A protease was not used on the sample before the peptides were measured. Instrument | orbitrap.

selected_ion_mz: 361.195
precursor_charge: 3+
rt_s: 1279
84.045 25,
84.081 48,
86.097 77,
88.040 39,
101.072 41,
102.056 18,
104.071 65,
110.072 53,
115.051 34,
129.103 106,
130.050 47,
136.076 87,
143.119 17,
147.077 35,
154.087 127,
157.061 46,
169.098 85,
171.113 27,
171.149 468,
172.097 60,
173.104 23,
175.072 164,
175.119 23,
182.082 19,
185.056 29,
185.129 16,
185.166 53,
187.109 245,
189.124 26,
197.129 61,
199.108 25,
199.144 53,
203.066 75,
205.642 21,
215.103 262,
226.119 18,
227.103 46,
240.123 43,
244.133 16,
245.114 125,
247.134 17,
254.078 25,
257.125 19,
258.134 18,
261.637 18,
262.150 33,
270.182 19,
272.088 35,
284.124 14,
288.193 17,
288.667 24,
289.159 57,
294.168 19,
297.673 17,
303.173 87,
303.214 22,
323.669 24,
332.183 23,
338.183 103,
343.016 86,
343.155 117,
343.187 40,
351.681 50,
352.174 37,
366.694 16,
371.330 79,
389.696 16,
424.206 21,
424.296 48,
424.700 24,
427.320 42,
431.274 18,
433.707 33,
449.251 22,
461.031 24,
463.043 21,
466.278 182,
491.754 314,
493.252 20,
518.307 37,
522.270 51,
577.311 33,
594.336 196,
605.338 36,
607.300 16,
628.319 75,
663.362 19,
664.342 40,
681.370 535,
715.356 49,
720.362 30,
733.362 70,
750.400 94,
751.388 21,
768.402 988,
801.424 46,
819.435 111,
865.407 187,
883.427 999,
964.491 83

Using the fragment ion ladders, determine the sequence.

Neutral precursor mass: 1080.563 Da, from m/z 361.195 at charge 3+.

With water plus a proton (19.018) as the starting point, the y ladder from the C-terminus reads:
y1 182.082: +163.064 = Y
y2 338.183: +156.101 = R
y3 466.278: +128.095 = K
y4 594.336: +128.058 = Q
y5 681.370: +87.034 = S
y6 768.402: +87.032 = S
y7 883.427: +115.025 = D
From the last y ion to the whole peptide (MH+): 198.14 = possibly V + V

Combined: <gap 198.14>DSSQKRY. These steps give only the mass of each gap.

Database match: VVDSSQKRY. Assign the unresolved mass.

198.14: VV, 198.137 by calculation
Calculated mass 1080.556 Da; observed 1080.563 Da.

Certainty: near certain, 99%
What each peak is: 883.427 y7, 768.402 y6, 681.370 y5, 171.149 a2, 491.754 y8^2, 215.103 internal-VD, 187.109 internal-VD-28, 594.336 y4, 466.278 y3, 175.072 internal-SS, 338.183 y2, 136.076 imm Y, 964.491 y8-18, 203.066 internal-DS, 289.159 y4-17^2, 199.144 b2, 84.081 imm K-17, 157.061 internal-SS-18, 101.072 imm Q, 664.342 y5-17, 88.040 imm D, 147.077 internal-SS-28, 577.311 y4-17, 433.707 y7-17^2, 185.056 internal-DS-18, 84.045 imm Q-17, 332.183 y5-18^2, 449.251 y3-17, 182.082 y1, 663.362 y5-18, 297.673 y4^2